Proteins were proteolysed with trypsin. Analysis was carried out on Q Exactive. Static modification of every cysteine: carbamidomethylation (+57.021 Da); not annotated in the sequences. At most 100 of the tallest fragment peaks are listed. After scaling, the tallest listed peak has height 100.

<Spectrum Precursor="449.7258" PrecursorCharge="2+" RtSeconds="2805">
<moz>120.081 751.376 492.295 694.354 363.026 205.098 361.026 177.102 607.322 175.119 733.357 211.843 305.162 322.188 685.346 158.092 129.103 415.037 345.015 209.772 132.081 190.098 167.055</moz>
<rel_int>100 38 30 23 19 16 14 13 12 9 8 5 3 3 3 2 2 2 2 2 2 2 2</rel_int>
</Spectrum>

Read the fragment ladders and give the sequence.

Precursor m/z = 449.7258, charge = 2+, neutral mass = 897.437 Da.

We read the y series from the C-terminus, starting from water plus a proton (19.018):
y1 175.119: +156.101 = R
y2 322.188: +147.069 = F
y4 492.295: +170.107 = possibly A + V, or G + L/I (order not shown)
y5 607.322: +115.027 = D
y6 694.354: +87.032 = S
y7 751.376: +57.022 = G
From the final y ion to the whole peptide (MH+): 147.07 = F

So far the sequence reads FGSD<gap 170.107>FR, with masses in place of the unread parts.

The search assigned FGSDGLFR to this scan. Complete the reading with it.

170.107 = GL (calculated 170.106)
Its calculated mass is 897.434 Da, and the precursor gives 897.437.

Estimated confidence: 0.99
Peak labels: immonium F at 120.081 | y1-NH3 at 158.092 | y1 at 175.119 | a2 at 177.102 | b2 at 205.098 | y2-NH3 at 305.162 | y2 at 322.188 | y4 at 492.295 | y5 at 607.322 | y6 at 694.354 | y7 at 751.376